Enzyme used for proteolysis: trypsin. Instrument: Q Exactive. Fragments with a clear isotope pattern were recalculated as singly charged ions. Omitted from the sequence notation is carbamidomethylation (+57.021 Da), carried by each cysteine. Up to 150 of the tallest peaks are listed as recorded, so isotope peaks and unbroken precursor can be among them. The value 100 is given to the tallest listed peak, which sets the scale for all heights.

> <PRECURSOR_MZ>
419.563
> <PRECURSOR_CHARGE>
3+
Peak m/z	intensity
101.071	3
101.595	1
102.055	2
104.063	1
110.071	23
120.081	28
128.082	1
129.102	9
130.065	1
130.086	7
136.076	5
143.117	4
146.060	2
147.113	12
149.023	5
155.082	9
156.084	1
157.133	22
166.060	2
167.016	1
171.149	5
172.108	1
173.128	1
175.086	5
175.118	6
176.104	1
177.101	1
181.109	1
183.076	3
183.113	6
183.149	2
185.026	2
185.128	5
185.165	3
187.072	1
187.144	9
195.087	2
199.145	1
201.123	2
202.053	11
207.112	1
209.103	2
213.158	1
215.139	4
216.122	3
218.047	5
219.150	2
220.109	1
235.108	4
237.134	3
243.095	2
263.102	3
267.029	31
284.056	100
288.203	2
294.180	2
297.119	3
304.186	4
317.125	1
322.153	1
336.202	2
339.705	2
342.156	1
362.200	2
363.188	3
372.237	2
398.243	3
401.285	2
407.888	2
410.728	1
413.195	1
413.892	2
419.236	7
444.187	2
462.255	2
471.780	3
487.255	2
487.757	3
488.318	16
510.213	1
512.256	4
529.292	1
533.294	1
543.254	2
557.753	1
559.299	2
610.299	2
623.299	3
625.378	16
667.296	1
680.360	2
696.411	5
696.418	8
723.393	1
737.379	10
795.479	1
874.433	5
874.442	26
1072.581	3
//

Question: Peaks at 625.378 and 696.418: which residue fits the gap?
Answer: The difference is 71.040, which corresponds to alanine (A), residue mass 71.037.

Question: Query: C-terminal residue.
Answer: The residue is arginine (R).

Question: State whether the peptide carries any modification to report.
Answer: No, there is none to report.

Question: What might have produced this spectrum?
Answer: QADFVAHSILR
Probability correct: 0.99

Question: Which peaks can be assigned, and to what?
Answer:
101.071 → a1+
110.071 → immonium H
120.081 → immonium F
172.108 → a2+
175.118 → y1+
183.076 → b2-NH3+
288.203 → y2+
297.119 → b3-H2O+
304.186 → y5-H2O++
339.705 → y6-H2O++
398.243 → y7++
401.285 → y3+
413.892 → precursor-NH3+++
444.187 → b4-H2O+
471.780 → y8++
488.318 → y4+
529.292 → y9++
543.254 → b5-H2O+
625.378 → y5+
696.418 → y6+
795.479 → y7+

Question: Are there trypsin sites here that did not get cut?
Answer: None present.

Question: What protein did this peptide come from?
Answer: GMP synthase [glutamine-hydrolyzing] (gmps, B8JLW8), residues 589 to 599.

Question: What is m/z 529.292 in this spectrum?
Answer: Assignment for m/z 529.292: y9++, i.e. the last 9 residues (DFVAHSILR), charge 2+.

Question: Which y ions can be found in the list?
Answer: y1, y2, y3, y4, y5, y6, y7, y8 and y9.